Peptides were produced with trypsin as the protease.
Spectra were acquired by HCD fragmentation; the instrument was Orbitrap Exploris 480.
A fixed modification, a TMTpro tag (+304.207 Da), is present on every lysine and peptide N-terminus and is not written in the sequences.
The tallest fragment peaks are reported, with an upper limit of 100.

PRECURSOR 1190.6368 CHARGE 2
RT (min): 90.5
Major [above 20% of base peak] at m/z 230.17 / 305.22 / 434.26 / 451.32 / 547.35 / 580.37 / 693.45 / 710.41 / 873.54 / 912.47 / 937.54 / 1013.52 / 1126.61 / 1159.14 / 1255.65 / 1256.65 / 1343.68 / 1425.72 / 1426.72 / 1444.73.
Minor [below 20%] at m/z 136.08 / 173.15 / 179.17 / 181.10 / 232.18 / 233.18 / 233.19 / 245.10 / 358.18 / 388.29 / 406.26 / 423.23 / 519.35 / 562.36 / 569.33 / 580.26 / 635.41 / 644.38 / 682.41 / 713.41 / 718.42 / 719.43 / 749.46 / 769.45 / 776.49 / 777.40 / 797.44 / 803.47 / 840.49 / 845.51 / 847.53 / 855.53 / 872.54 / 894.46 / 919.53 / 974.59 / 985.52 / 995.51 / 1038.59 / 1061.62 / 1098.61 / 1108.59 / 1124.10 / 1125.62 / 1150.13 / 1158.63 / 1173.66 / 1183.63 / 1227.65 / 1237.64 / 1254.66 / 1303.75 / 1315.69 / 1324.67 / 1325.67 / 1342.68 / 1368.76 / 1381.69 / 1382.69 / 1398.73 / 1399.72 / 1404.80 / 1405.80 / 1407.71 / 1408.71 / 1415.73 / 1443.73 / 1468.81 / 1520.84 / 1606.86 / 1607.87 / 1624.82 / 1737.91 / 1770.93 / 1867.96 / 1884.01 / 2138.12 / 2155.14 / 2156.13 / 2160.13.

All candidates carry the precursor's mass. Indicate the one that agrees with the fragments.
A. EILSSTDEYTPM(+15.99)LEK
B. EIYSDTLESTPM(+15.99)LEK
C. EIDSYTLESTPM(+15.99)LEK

Choice B (EIYSDTLESTPM(+15.99)LEK). The b and y ions that match come to 10 for A, 19 for B and 17 for C.

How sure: 0.99
Assigned peaks: 136.08 [Imm-Y], 245.10 [int(PM(+15.99))], 305.22 [tag ion], 358.18 [int(PM(+15.99)L)], 406.26 [a1], 434.26 [b1], 451.32 [y1], 519.35 [a2], 547.35 [b2], 562.36 [y2-H2O], 580.37 [y2], 682.41 [a3], 693.45 [y3], 710.41 [b3], 769.45 [a4], 776.49 [y4-CH4SO], 797.44 [b4], 840.49 [y4], 873.54 [y5-CH4SO], 894.46 [b5-H2O], 912.47 [b5], 919.53 [y5-H2O], 937.54 [y5], 974.59 [y6-CH4SO], 985.52 [a6], 995.51 [b6-H2O], 1013.52 [b6], 1038.59 [y6], 1061.62 [y7-CH4SO], 1098.61 [a7], 1108.59 [b7-H2O], 1125.62 [y7], 1126.61 [b7], 1158.63 [parent-CH4SO²⁺], 1227.65 [a8], 1237.64 [b8-H2O], 1254.66 [y8], 1255.65 [b8], 1256.65 [b8+i], 1303.75 [y9-CH4SO], 1324.67 [b9-H2O], 1325.67 [b9-H2O+i], 1342.68 [b9], 1404.80 [y10-CH4SO], 1405.80 [y10-CH4SO+i], 1415.73 [a10], 1425.72 [b10-H2O], 1426.72 [b10-H2O+i], 1443.73 [b10], 1468.81 [y10], 1606.86 [y12-CH4SO], 1607.87 [y12-CH4SO+i]